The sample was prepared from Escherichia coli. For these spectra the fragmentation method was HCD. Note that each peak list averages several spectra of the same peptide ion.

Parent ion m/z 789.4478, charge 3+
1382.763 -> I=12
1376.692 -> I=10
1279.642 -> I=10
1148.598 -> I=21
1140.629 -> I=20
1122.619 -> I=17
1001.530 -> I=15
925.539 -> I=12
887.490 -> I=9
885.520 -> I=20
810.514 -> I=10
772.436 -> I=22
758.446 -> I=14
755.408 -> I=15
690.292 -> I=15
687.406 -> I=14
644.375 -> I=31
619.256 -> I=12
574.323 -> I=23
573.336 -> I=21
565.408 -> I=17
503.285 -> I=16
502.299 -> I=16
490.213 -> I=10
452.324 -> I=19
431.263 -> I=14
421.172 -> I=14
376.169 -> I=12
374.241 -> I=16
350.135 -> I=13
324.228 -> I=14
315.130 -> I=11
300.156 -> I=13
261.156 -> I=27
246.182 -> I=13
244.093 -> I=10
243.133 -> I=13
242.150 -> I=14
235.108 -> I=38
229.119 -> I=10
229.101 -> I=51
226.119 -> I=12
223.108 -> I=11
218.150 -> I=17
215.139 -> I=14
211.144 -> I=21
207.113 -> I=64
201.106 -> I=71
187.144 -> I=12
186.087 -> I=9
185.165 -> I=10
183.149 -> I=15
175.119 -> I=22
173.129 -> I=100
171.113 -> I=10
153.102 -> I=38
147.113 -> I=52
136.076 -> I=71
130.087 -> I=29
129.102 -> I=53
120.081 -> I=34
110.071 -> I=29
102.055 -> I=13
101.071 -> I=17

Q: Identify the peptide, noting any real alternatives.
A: KPLIISGTN(deam)AGSLEVIQAAANVAK - 0.99

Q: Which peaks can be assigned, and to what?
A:
101.071 immonium Q
102.055 immonium E
129.102 y1-H2O
130.087 y1-NH3
147.113 y1
218.150 y2
244.093 N(deam)AG internal
324.228 PLI internal
431.263 y4
452.324 b4
502.299 y5
565.408 b5
573.336 y6
644.375 y7
755.408 y8-NH3
772.436 y8
810.514 b8
885.520 y9
925.539 b9
1122.619 b12-H2O
1140.629 b12
1382.763 b14